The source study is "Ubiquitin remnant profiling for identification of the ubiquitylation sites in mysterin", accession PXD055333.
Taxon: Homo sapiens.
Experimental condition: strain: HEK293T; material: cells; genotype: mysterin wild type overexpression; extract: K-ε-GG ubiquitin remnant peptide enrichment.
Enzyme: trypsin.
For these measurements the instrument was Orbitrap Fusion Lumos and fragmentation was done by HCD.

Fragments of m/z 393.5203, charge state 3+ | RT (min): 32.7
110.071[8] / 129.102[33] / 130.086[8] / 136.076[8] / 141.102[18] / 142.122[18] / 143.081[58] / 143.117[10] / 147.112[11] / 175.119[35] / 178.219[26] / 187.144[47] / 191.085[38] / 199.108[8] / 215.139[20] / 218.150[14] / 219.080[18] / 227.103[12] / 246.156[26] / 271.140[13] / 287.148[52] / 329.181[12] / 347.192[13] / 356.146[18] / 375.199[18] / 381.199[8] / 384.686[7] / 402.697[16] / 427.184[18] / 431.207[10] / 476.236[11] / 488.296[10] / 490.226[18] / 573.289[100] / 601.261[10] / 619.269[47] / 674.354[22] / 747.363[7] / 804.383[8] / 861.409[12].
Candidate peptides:
- SMVK[GG]EDEAR (confidence 99%)
Formula: C46H79N15O19S | Calculated monoisotopic mass: 1177.5397 Da | Intensity explained: 28% | From protein: ADP-ribosylation factor-binding protein GGA3 (GGA3, Q9NZ52) | Protein positions: 199-207 | Organism: Homo sapiens | Stretches of unproven order: S1-M2
Annotation: 175.119 y1 | 246.156 y2 | 375.199 y3 | 490.226 y4 | 619.269 y5 | 861.409 y6 | 431.207 y6^2 | 219.080 b2 | 601.261 y5-H2O | 191.085 a2